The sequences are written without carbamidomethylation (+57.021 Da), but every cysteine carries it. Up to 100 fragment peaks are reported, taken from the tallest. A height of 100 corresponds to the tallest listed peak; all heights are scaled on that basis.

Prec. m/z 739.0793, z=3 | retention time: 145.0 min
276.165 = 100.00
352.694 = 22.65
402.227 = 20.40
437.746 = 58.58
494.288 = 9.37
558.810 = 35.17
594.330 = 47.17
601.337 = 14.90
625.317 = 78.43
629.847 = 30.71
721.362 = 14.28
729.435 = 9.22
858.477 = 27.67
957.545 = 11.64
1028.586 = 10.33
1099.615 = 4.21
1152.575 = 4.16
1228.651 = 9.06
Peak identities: b6^2 = 352.694; b7^2 = 402.227; b8^2 = 437.746; b9^2 = 494.288; b10^2 = 558.810; b11^2 = 594.330; y5 = 601.337; b12^2 = 629.847; y6 = 729.435; y7 = 858.477; y8 = 957.545; y9 = 1028.586; y10 = 1099.615; y11 = 1228.651
Proposed sequence: RPLAEHVAIEAAVEKLQNAR, high
Modifications: none; Theoretical neutral mass: 2214.2233 Da; Mass error: -3.3 ppm; Cleavages seen: 10 of 19; Protein: Acetolactate synthase (PP_1157, Q877U6); Location: 179-198

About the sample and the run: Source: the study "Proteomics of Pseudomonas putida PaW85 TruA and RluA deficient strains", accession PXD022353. The material is from Pseudomonas putida KT2440. Conditions of this sample: strain: PaW85 (KT2440 isogenic); material: whole cells; genotype: truA deletion; medium: M9 glucose + casamino acids; time: mid-log phase. The proteins had been digested by trypsin. Source instrument: LTQ Orbitrap XL.